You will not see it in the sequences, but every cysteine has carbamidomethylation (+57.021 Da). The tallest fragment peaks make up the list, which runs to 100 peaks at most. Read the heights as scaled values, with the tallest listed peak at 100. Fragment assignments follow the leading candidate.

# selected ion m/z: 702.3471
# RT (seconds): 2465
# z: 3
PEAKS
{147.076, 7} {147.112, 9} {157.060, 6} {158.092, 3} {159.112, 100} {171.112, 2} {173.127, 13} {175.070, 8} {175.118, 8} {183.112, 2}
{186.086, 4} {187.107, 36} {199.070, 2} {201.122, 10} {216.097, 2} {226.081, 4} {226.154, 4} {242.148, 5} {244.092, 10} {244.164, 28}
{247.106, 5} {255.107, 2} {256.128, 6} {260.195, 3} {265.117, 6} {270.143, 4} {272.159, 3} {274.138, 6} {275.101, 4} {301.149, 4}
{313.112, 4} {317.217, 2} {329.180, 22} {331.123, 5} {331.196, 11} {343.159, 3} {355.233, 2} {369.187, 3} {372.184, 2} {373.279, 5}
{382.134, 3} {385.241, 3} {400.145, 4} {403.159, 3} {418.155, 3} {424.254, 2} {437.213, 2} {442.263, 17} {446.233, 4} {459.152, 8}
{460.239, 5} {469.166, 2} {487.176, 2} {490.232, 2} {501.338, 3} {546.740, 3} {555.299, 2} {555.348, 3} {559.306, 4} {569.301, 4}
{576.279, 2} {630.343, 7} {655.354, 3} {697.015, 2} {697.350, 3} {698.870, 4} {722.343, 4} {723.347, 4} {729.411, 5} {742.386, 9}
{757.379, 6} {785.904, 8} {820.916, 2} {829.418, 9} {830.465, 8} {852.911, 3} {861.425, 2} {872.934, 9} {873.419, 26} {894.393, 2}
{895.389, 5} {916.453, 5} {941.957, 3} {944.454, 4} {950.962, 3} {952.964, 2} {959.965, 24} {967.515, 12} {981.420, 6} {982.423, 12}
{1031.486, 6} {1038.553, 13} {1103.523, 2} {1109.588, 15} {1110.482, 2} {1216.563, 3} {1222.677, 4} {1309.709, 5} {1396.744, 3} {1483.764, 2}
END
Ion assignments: 147.112 [y1], 244.164 [y2], 331.196 [y3], 460.239 [y4], 559.306 [y5], 630.343 [y6], 729.411 [y7], 830.465 [y8], 967.515 [y9], 1038.553 [y10], 1109.588 [y11], 555.299 [y11++], 1222.677 [y12], 1309.709 [y13], 655.354 [y13++], 1396.744 [y14], 698.870 [y14++], 1483.764 [y15], 742.386 [y15++], 785.904 [y16++], 829.418 [y17++], 872.934 [y18++], 916.453 [y19++], 959.965 [y20++], 187.107 [b2], 274.138 [b3], 226.154 [y2-H2O], 950.962 [y20-H2O++], 256.128 [b3-H2O], 343.159 [b4-H2O], 159.112 [a2], 147.076 [SS-CO internal], 157.060 [SS-H2O internal], 171.112 [VA internal], 173.127 [SL-CO internal], 175.070 [SS internal], 183.112 [SL-H2O internal], 201.122 [SL internal], 272.159 [SLA internal]
Top hit: SVSSSSSSSSLAAHTVAVESPK, confident, 99%
Chemical formula: C86H145N25O36; Precursor error: -4.2 ppm; Explained intensity: 59%; From protein: ASPSCR1 tether for SLC2A4, UBX domain containing (aspscr1, A0A671TLF3); Residues: 318-339; Species: Sparus aurata; Measured neutral mass: 2104.019 Da

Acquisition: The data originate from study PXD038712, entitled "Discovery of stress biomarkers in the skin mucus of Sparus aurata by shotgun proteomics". The sample analysed here came from Sparus aurata. The proteins underwent trypsin digestion. Spectra from Q Exactive.